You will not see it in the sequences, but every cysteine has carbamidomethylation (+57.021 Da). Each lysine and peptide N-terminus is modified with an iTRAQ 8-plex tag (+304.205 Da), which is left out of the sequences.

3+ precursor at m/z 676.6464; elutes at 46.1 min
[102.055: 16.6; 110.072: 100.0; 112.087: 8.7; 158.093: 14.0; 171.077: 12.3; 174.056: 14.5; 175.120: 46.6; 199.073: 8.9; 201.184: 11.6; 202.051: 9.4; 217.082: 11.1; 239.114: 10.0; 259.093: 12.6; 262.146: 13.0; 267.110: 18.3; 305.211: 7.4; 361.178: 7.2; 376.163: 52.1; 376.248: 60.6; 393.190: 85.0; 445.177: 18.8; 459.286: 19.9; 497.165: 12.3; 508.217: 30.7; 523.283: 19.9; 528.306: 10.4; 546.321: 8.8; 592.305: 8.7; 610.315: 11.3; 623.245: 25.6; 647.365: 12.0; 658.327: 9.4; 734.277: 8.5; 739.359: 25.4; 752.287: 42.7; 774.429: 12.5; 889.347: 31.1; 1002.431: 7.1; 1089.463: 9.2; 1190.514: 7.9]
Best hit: AM(+15.99)SEVTSLHEDDW(+31.99)R
How sure: 0.90
Modified residues: oxidation on M2 and dioxidation on W13
Elemental formula: C77[13C]7H130N23[15N]O32S
Precursor mass error: -1.7 ppm
Intensity explained: 87%
Bonds covered: 13 of 13
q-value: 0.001
From protein: Lipolysis-stimulated lipoprotein receptor (Lsr, Q9WU74)
Protein positions: 373-386
Fragment annotation: y1 175.120; y2 393.190; y3 508.217; y4 623.245; y5 752.287; y6 889.347; y6++ 445.177; y7 1002.431; y8 1089.463; y9 1190.514; b1 376.248; b2 523.283; b3 610.315; b4 739.359; y1-NH3 158.093; y2-NH3 376.163; y5-H2O 734.277; b2-CH4SO 459.286; b3-CH4SO 546.321; b3-H2O 592.305; b5-CH4SO 774.429; int. SE-H2O 199.073; int. SE 217.082; int. HE-CO 239.114; int. HE 267.110; int. HEDD 497.165; Imm-E 102.055; Imm-H 110.072; Imm-R-NH3 112.087; tag ion 305.211

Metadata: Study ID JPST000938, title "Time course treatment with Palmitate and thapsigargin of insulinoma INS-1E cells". Species: Rattus rattus. Conditions of this sample: material: INS-1E insulinoma cells; strain: INS-1E. Enzyme used for proteolysis: trypsin. Precursors were fragmented using HCD; instrument: LTQ Orbitrap Velos.